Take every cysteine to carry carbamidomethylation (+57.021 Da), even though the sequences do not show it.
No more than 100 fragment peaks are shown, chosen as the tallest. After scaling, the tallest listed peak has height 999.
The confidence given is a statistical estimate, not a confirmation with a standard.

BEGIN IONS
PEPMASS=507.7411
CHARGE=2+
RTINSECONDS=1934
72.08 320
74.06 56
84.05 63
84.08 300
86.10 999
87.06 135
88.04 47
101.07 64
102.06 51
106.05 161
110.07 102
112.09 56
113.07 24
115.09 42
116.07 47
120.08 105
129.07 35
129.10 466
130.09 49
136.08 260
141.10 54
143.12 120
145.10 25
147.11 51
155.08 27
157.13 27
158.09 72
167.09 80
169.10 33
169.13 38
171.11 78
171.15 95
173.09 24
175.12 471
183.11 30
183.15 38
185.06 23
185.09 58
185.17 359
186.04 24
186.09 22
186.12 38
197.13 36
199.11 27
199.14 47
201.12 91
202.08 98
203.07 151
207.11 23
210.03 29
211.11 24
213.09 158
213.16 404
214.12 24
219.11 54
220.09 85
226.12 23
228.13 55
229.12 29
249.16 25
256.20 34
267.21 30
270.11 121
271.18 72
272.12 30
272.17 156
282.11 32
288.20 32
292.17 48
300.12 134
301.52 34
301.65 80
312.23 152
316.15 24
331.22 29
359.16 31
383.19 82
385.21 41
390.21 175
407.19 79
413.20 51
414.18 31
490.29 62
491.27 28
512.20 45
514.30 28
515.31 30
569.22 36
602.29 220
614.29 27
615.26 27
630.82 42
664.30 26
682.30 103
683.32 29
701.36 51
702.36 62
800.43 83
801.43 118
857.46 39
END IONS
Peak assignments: 106.05 is y1; 220.09 is y2; 171.11 is b2; 383.19 is b4; 682.30 is b7; 88.04 is y1-18; 202.08 is y2-18; 203.07 is y2-17; 316.15 is y3-17; 615.26 is y6-17; 664.30 is b7-18; 143.12 is a2; 270.11 is int(GPD); 282.11 is int(DPS-18); 300.12 is int(DPS); 413.20 is int(PSDI); 512.20 is int(PDPSD); 86.10 is imm(L/I); 87.06 is imm(N)
Peptide call: LGPDPSDINS
Certainty: 99%
Chemical formula: C42H67N11O18
Monoisotopic mass: 1013.4666 Da
Share of listed intensity explained: 28%
Cleavages seen: 5 of 9
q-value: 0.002
Measured neutral mass: 1013.468 Da
Residues the ladder does not order: L1-G2, P3-D4, P5-D7
Likely co-fragmented peptide: LVVVPDGASR (2+, m/z 506.80): 175.12 is y1; 213.16 is b2; 312.23 is b3; 390.21 is y4; 602.29 is y6; 800.43 is y8

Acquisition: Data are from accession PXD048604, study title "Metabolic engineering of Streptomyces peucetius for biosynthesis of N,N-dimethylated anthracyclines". The biological source of the sample is Streptomyces peucetius subsp. caesius. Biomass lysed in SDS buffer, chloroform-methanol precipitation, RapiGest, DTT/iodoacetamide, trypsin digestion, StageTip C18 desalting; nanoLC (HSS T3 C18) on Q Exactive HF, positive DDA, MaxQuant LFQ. Cleaved with trypsin. Mass spectrometer: Q Exactive HF. Fragmentation method: HCD.